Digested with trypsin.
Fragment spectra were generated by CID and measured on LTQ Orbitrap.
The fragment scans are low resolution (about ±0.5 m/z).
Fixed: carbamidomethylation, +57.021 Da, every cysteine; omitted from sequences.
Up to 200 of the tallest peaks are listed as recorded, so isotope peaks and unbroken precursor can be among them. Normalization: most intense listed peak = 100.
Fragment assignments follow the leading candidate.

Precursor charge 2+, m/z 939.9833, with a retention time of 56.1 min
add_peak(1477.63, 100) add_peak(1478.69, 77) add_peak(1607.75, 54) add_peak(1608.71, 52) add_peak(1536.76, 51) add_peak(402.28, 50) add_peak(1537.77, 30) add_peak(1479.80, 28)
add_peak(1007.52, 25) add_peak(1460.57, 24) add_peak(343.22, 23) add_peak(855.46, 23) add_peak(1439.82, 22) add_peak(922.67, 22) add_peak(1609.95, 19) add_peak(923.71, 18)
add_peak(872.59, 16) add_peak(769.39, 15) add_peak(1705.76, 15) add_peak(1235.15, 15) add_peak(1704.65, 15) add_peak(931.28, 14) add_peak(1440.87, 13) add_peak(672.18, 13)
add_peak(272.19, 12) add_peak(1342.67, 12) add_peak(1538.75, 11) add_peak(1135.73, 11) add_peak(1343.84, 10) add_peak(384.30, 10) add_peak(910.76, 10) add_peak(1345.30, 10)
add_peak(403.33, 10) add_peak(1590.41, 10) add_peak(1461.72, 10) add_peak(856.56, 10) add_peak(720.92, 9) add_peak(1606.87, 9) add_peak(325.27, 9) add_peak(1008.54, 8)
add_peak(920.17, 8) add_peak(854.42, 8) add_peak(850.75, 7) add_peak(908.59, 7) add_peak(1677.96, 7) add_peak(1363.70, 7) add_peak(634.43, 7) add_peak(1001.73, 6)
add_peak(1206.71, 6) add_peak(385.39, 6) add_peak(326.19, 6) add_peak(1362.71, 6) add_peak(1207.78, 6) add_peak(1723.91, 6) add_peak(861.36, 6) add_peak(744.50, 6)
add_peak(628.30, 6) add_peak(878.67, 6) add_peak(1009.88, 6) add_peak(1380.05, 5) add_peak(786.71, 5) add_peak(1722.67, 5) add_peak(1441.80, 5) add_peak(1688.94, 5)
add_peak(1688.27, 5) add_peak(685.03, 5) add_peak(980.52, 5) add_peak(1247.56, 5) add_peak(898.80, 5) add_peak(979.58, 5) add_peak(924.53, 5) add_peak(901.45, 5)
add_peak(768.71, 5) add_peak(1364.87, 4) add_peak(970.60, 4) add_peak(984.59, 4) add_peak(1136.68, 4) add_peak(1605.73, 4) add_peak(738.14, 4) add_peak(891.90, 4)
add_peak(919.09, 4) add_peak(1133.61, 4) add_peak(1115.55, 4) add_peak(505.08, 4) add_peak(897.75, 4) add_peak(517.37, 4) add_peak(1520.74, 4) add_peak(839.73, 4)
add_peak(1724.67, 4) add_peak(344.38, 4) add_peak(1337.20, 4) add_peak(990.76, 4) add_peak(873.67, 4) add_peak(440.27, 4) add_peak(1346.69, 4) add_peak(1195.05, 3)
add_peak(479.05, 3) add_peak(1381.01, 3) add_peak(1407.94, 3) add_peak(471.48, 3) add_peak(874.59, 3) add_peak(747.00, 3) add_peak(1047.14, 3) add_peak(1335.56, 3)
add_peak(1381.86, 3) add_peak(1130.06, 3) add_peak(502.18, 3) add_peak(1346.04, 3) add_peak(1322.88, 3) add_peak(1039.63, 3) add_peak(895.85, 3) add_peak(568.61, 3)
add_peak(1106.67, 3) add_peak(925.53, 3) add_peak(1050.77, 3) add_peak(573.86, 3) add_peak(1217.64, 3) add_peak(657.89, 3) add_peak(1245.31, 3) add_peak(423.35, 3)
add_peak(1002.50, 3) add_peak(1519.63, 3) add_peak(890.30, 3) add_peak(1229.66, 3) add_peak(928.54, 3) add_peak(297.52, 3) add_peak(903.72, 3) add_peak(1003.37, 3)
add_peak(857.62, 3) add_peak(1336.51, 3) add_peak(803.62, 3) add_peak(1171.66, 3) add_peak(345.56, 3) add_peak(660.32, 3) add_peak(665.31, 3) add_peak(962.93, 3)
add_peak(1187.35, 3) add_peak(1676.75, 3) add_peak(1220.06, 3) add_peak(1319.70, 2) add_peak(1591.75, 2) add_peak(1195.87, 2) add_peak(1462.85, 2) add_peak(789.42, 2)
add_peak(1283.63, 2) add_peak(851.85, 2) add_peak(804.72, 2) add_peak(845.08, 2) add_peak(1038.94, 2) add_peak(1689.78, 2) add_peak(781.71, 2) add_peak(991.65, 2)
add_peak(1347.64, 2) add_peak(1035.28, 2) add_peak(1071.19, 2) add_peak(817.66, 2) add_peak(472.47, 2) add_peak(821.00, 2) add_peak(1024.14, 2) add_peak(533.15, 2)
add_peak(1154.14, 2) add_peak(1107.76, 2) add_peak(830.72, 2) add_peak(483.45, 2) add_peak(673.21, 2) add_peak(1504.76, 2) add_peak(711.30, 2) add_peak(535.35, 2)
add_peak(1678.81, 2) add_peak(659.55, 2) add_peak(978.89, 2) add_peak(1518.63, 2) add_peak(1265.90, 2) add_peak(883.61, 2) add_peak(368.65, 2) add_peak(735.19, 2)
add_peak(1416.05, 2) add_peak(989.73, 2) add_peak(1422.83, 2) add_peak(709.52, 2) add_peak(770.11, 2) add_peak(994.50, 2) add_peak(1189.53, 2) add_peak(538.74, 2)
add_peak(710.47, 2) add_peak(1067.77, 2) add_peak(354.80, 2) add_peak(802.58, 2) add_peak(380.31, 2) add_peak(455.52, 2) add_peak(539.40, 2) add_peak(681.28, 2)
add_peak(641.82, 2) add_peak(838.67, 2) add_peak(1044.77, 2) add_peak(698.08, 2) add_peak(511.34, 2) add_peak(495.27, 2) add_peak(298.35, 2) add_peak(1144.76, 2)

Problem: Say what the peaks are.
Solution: 402.28 [y_3]; 517.37 [y_4]; 744.50 [y_6]; 872.59 [y_7]; 1342.67 [y_11]; 672.18 [y_11^2+]; 1439.82 [y_12]; 1536.76 [y_13]; 769.39 [y_13^2+]; 1607.75 [y_14]; 272.19 [b_2]; 343.22 [b_3]; 440.27 [b_4]; 634.43 [b_6]; 1007.52 [b_9]; 1135.73 [b_10]; 1362.71 [b_12]; 1477.63 [b_13]; 1605.73 [b_14]; 384.30 [y_3-H2O]; 855.46 [y_7-NH3]; 325.27 [b_3-H2O]; 423.35 [b_4-NH3]; 1217.64 [b_11-NH3]; 1460.57 [b_13-NH3]; 931.28 [precursor-H2O^2+]; 403.33 [y_3 13C]; 856.56 [y_7-NH3 13C]; 873.67 [y_7 13C]; 1008.54 [b_9 13C]; 1136.68 [b_10 13C]; 1343.84 [y_11 13C]; 1440.87 [y_12 13C]; 1461.72 [b_13-NH3 13C]; 1478.69 [b_13 13C]; 1537.77 [y_13 13C]; 1608.71 [y_14 13C]

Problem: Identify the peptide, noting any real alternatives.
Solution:
1. RDAPPPPFEQVQDQVR	99%

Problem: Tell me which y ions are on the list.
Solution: y3, y4, y6, y7, y11, y12, y13 and y14.

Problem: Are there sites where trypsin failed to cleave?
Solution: n = 1; after R1.

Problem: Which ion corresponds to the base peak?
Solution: The peak at m/z 1477.63 is the ion b_13, which here means the first 13 residues (RDAPPPPFEQVQD), charge 1+.